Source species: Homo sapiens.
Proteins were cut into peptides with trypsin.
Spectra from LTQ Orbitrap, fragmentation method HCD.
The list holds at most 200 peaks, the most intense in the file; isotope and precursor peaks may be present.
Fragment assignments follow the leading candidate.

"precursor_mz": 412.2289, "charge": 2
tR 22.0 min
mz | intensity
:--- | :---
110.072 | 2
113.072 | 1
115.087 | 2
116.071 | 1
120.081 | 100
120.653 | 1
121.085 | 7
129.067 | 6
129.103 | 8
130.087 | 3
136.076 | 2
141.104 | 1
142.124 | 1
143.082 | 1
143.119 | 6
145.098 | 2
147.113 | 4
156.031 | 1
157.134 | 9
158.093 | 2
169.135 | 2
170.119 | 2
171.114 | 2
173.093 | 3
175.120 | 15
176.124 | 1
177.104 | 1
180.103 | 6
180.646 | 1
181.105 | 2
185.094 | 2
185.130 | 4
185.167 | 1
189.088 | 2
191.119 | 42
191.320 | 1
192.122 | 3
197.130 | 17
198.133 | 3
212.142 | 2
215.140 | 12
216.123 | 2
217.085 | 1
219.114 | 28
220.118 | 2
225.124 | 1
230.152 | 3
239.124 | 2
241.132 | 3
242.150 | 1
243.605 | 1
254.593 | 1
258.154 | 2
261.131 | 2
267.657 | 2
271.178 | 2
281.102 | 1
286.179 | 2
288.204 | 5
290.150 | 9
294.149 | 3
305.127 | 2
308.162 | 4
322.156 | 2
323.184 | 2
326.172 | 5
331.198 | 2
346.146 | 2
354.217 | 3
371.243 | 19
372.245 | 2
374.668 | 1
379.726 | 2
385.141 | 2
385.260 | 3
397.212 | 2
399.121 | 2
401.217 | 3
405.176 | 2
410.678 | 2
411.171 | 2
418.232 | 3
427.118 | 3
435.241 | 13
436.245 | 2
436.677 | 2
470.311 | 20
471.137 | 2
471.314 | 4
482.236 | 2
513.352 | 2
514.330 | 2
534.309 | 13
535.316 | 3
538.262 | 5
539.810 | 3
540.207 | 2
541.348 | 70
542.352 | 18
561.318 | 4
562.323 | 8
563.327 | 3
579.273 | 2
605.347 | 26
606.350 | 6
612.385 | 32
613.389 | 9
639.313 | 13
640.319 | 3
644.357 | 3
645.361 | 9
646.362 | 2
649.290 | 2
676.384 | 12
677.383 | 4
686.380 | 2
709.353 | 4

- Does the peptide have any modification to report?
  Yes, list oxidation on M6.

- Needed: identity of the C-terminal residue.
  R = arginine.

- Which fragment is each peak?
  175.120 -> y1+ +R; 322.156 -> y2+ +M(+15.99); 435.241 -> y3+ +I; 534.309 -> y4+ +V; 267.657 -> y4++; 605.347 -> y5+ +A; 676.384 -> y6+ +A; 219.114 -> b2+ +FA; 290.150 -> b3+ +A; 158.093 -> y1-NH3+; 305.127 -> y2-NH3+; 371.243 -> y3-CH4SO+; 470.311 -> y4-CH4SO+; 541.348 -> y5-CH4SO+; 612.385 -> y6-CH4SO+; 191.119 -> a2+; 115.087 -> internal AA-CO; 143.082 -> internal AA; 143.119 -> internal AV-CO; 171.114 -> internal AV; 242.150 -> internal AAV; 261.131 -> internal IM(+15.99); 120.081 -> immonium F; 121.085 -> immonium F isotope; 176.124 -> y1+ isotope; 192.122 -> a2+ isotope; 220.118 -> b2+ isotope; 372.245 -> y3-CH4SO+ isotope; 436.245 -> y3+ isotope; 471.314 -> y4-CH4SO+ isotope; 535.316 -> y4+ isotope; 542.352 -> y5-CH4SO+ isotope; 606.350 -> y5+ isotope; 613.389 -> y6-CH4SO+ isotope; 677.383 -> y6+ isotope

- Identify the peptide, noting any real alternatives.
  FAAVIM(+15.99)R
Posterior probability: 99%
Other candidates: none

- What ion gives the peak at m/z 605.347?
  The m/z 605.347 peak is y5+, meaning the last 5 residues (AVIMR), charge 1+.